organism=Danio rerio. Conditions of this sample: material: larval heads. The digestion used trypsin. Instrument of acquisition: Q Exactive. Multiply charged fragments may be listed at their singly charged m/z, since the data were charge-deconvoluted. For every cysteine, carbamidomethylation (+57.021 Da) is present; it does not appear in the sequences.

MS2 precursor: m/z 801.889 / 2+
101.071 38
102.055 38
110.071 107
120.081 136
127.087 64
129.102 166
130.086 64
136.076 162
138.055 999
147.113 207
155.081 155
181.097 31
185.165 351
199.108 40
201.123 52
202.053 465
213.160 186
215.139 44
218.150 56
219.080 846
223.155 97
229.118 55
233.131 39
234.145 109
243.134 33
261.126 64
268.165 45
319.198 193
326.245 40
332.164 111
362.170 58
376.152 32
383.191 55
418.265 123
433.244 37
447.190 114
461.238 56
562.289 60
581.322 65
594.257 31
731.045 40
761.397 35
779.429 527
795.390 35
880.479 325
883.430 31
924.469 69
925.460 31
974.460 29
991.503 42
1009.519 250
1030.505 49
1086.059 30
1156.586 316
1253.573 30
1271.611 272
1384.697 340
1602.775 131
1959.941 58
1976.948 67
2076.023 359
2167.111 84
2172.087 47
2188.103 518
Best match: AM[+15.9949]LDFETPTYVTAK
Est. probability: 99%
Modifications: oxidation on M2 | Elemental formula: C72H111N15O24S | Bond coverage: 11 of 13 | Organism: Danio rerio
Identified fragments: y1 (147.113) | y2 (218.150) | y3 (319.198) | y4 (418.265) | y5 (581.322) | y7 (779.429) | y8 (880.479) | y9 (1009.519) | y10 (1156.586) | y11 (1271.611) | y12 (1384.697) | b2 (219.080) | b3 (332.164) | b4 (447.190) | b5 (594.257) | y1-H2O (129.102) | y1-NH3 (130.086) | y2-NH3 (201.123) | y9-H2O (991.503) | b2-CH4SO (155.081) | b3-CH4SO (268.165) | b4-CH4SO (383.191) | precursor (1602.775) | int(TP-H2O) (181.097) | int(TP) (199.108) | int(LD) (229.118) | int(M[+15.9949]L-CO) (233.131) | int(M[+15.9949]L) (261.126) | int(PTY) (362.170) | int(M[+15.9949]LD) (376.152) | int(PTYV) (461.238) | int(PTYVT) (562.289) | imm E (102.055) | imm F (120.081) | imm Y (136.076)